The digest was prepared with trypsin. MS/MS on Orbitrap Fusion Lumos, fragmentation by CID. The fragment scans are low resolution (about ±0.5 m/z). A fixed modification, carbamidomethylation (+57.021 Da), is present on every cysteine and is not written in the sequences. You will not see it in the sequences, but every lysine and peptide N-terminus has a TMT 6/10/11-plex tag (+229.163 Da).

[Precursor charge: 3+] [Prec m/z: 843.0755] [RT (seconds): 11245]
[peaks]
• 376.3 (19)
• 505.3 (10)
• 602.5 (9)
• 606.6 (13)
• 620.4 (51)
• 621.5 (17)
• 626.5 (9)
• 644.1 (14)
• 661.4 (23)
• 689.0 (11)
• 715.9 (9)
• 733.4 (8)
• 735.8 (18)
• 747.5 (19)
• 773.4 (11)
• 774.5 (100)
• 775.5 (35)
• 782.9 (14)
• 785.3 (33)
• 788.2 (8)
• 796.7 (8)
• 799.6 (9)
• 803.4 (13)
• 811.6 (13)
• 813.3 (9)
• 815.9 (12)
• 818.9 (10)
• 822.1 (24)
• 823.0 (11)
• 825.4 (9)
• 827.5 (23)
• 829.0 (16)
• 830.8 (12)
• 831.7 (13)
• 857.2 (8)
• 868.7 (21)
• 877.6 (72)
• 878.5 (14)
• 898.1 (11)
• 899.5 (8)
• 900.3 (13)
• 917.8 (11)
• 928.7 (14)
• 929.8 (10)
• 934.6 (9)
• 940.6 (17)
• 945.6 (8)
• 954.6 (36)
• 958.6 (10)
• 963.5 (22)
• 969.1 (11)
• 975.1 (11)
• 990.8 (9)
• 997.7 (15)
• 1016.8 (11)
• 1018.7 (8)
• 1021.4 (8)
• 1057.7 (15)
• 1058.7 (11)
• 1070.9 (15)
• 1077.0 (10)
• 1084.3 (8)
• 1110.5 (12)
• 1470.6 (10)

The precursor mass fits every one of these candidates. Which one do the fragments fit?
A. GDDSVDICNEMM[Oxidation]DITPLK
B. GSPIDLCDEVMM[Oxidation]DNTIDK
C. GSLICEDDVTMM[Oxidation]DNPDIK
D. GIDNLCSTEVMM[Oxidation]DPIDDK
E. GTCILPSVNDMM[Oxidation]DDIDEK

Select E (GTCILPSVNDMM[Oxidation]DDIDEK). Count of matched b and y ions: 3 for A, 3 for B, 3 for C, 3 for D and 17 for E.

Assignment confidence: strong, 90%
Next best: GTCILPSVNDM[Oxidation]MDDIDEK [very weak, 10%]
Fragment ions (top candidate):
376.3: y1
505.3: y2
620.4: y3
621.5: y3 M+1
644.1: b10(2+)
661.4: b4
733.4: y4
735.8: y10(2+)
774.5: b5
775.5: b5 M+1
782.9: b12(2+)
785.3: y11(2+)
829.0: y12(2+)
877.6: y13(2+)
898.1: b14(2+)
945.6: b15-H2O(2+)
954.6: b15(2+)
958.6: b7
963.5: y6
990.8: y15(2+)
1057.7: b8
1058.7: b8 M+1
1110.5: y7
1470.6: y10